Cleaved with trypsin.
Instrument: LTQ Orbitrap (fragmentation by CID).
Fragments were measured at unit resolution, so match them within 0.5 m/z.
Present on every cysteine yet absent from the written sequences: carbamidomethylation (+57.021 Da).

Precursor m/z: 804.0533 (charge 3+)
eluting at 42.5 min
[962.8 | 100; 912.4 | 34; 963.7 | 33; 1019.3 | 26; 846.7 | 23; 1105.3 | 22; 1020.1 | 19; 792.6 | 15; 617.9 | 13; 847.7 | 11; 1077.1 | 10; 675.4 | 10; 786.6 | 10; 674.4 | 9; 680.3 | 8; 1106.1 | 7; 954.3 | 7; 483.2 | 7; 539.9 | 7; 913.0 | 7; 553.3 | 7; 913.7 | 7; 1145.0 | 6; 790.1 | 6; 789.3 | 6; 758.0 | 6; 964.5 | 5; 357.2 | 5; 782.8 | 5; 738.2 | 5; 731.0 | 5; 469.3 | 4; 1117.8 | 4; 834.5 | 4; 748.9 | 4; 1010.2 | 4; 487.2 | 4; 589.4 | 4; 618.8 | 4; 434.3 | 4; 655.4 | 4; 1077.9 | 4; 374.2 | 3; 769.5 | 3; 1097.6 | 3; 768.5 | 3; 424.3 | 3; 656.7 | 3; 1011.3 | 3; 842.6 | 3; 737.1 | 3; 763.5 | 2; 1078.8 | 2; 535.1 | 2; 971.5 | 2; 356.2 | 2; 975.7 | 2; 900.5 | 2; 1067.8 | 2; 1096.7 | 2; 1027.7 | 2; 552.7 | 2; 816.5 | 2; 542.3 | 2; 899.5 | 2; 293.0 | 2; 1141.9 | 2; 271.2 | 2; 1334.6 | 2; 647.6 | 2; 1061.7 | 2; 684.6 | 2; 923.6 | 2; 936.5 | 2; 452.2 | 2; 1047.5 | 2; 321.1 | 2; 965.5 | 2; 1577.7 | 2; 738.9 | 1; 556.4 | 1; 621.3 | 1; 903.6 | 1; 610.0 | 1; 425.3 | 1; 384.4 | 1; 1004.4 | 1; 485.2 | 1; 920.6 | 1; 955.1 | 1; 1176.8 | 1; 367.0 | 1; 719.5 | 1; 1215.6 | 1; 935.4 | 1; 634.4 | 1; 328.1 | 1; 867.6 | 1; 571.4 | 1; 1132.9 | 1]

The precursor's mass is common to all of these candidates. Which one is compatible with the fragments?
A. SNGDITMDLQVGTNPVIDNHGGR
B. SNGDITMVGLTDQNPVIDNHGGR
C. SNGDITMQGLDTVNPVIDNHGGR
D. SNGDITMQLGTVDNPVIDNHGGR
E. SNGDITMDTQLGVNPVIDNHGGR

E, that is, SNGDITMDTQLGVNPVIDNHGGR. The b and y ions that match come to 22 for A, 19 for B, 23 for C, 21 for D and 27 for E.

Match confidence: almost certain, 99%
Interpreted peaks: [(356.2, "b4-H2O"), (374.2, "b4"), (434.3, "y8(2+)"), (487.2, "b5"), (617.9, "y12(2+)"), (655.4, "y6"), (674.4, "y13(2+)"), (763.5, "b15-H2O(2+)"), (768.5, "y7"), (834.5, "b8"), (846.7, "y16(2+)"), (912.4, "y17(2+)"), (962.8, "y18(2+)"), (1019.3, "y19(2+)"), (1105.3, "y21(2+)")]